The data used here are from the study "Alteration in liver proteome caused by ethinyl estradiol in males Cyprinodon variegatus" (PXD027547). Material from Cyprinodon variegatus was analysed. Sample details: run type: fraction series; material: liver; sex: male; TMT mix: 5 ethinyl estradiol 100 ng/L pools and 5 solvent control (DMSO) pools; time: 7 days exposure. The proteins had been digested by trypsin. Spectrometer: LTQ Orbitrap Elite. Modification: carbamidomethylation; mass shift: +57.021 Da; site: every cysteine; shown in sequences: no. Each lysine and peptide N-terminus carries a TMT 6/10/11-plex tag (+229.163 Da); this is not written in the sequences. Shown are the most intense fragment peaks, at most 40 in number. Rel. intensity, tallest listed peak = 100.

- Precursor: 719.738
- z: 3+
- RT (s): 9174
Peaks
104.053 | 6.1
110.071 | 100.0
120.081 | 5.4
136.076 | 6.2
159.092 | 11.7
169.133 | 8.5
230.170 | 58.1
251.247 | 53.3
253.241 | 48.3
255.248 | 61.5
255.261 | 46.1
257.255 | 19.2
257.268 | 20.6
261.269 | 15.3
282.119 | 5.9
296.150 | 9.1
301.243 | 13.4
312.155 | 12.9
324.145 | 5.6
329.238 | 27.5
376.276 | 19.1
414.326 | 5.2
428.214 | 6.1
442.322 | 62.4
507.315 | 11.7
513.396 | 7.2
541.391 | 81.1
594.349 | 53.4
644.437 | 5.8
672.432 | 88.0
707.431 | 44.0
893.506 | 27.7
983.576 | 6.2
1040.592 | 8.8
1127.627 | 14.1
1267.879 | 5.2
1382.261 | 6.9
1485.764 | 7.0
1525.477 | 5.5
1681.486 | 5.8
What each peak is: {"376.276": "y1", "507.315": "y2", "594.349": "y3", "707.431": "y4", "893.506": "y5", "1485.764": "y11", "329.238": "b1", "442.322": "b2", "541.391": "b3", "672.432": "b4", "983.576": "b7", "1040.592": "b8", "1127.627": "b9", "301.243": "a1", "414.326": "a2", "513.396": "a3", "644.437": "a4", "282.119": "internal GSH", "296.150": "internal HW-28", "312.155": "internal PVD", "324.145": "internal HW", "104.053": "immonium M", "110.071": "immonium H", "159.092": "immonium W", "230.170": "tag ion"}
Best hit: VLVMPVDGSHWLSMK [99%]
Modified residues: only the fixed ones
Formula: C93[13C]8H163N21[15N]2O24S2
Theoretical neutral mass: 2156.1892 Da
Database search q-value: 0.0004
Order not shown by the fragments: P5-D7